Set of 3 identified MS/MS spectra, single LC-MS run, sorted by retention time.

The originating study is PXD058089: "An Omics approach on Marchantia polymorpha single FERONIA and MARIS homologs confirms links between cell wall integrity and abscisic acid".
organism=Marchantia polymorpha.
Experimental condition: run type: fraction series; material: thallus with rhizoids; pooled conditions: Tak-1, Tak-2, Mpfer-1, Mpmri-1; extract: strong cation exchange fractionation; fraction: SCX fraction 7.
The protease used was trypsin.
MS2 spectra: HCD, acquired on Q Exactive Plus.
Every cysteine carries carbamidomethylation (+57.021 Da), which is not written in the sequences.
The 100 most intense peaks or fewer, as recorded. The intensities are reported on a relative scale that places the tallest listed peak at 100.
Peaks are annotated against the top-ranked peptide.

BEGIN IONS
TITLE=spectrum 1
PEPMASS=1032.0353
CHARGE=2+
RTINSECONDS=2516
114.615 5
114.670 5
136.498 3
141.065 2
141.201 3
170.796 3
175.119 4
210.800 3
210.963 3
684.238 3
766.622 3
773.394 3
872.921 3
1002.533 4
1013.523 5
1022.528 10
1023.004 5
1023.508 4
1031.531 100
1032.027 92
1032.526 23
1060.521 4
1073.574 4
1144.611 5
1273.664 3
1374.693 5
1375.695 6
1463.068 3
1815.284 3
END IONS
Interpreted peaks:
175.119: y1 +R
1002.533: y11
1073.574: y12 +A
1144.611: y13 +A
1273.664: y14 +E
1374.693: y15 +T
1060.521: b12
1032.526: a12
1022.528: parent-H2O++
1023.004: parent-NH3++
1031.531: parent++
1023.508: parent-NH3++ isotope
1032.027: parent++ isotope
1375.695: y15 isotope
Interpretation: KSAGSGTVTEAAGGSNGTALVAR as its M+1 isotope, probability 90%
Mods: none
Chemical formula: C83H144N28O33
Cleavages seen: 6 of 22
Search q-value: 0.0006

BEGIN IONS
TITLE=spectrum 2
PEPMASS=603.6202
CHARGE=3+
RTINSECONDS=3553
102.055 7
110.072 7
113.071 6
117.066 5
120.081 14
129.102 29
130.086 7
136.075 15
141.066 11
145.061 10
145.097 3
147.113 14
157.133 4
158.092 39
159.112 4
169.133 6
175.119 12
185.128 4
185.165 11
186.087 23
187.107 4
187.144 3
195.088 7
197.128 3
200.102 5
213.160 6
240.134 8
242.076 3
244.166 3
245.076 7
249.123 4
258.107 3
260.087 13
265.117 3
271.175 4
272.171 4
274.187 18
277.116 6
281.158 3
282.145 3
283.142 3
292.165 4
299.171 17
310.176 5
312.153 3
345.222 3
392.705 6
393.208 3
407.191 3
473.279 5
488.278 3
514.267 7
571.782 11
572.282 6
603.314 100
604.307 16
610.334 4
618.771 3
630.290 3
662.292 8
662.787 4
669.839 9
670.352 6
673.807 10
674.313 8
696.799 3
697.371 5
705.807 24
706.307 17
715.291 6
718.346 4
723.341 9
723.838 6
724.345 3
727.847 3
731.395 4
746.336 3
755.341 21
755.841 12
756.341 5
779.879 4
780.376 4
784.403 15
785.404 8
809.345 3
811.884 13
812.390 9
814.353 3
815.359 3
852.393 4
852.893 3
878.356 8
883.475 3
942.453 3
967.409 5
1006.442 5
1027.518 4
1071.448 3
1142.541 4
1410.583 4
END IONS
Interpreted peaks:
147.113: y1 +K
310.176: y2 +Y
715.291: y5 +EEM[+15.9949]
878.356: y6 +Y
618.771: y9++ +TEK
662.292: y10++ +S
705.807: y11++ +S
755.341: y12++ +V
811.884: y13++ +L
186.087: b2 +NA
299.171: b3 +L
129.102: y1-H2O
130.086: y1-NH3
292.165: y2-H2O
942.453: y7-CH4SO
630.290: y10-CH4SO++
673.807: y11-CH4SO++
696.799: y11-H2O++
723.341: y12-CH4SO++
746.336: y12-H2O++
779.879: y13-CH4SO++
281.158: b3-H2O
282.145: b3-NH3
158.092: a2
271.175: a3
102.055: imm(E)
136.075: imm(Y)
674.313: y11-CH4SO++ isotope
706.307: y11++ isotope
723.838: y12-CH4SO++ isotope
724.345: y12-CH4SO++ 2nd isotope
755.841: y12++ isotope
756.341: y12++ 2nd isotope
780.376: y13-CH4SO++ isotope
812.390: y13++ isotope
Interpretation: NALVSSTEKYEEM[+15.9949]YK as its M+1 isotope, probability 99%
Mods: oxidation on M13
Chemical formula: C78H122N18O29S
Cleavages seen: 9 of 14
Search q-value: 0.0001

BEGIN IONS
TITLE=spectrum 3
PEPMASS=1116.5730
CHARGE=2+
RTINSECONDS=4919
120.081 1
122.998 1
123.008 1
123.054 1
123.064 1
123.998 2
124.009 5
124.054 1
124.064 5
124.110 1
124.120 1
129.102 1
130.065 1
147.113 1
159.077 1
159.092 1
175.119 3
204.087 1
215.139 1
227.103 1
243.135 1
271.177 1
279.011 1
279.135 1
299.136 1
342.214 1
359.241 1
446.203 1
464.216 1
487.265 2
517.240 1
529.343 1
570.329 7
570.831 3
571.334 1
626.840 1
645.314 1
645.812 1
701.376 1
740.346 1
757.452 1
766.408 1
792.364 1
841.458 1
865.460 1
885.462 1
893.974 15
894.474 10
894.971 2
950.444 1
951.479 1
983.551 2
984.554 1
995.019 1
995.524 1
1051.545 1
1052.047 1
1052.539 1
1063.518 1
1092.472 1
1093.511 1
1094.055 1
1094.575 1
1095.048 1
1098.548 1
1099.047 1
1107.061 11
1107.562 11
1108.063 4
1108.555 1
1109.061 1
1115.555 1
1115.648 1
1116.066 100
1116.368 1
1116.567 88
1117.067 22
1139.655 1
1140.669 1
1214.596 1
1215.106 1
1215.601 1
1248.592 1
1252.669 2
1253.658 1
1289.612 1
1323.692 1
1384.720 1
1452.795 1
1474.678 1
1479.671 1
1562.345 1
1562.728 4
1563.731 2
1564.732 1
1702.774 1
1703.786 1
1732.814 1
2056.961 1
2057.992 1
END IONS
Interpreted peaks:
175.119: y1 +R
359.241: y3 +AL
529.343: y5 +VA
757.452: y7 +VE
983.551: y9 +PE
1139.655: y10 +R
570.329: y10++
701.376: y12++ +FD
865.460: y15++ +TLN
893.974: y16++ +G
951.479: y17++ +D
995.019: y18++ +S
1051.545: y19++ +I
243.135: b2 +EI
1092.472: b10
1248.592: b11 +R
1474.678: b13 +PE
1702.774: b15 +VE
271.177: y2-NH3
342.214: y3-NH3
1384.720: y12-NH3
885.462: y16-NH3++
215.139: a2
1107.061: parent-H2O++
1116.066: parent++
159.077: internal GT
227.103: internal PE
120.081: imm(F)
570.831: y10++ isotope
571.334: y10++ 2nd isotope
894.474: y16++ isotope
894.971: y16++ 2nd isotope
984.554: y9 isotope
995.524: y18++ isotope
1052.047: y19++ isotope
1107.562: parent-H2O++ isotope
1108.063: parent-H2O++ 2nd isotope
1108.555: parent-H2O++ 3rd isotope
1116.567: parent++ isotope
1117.067: parent++ 2nd isotope
1703.786: b15 isotope
Interpretation: EISDGTLNFDRPEVEVAALR as its M+1 isotope, probability 99%
Mods: none
Chemical formula: C96H155N27O34
Cleavages seen: 12 of 19
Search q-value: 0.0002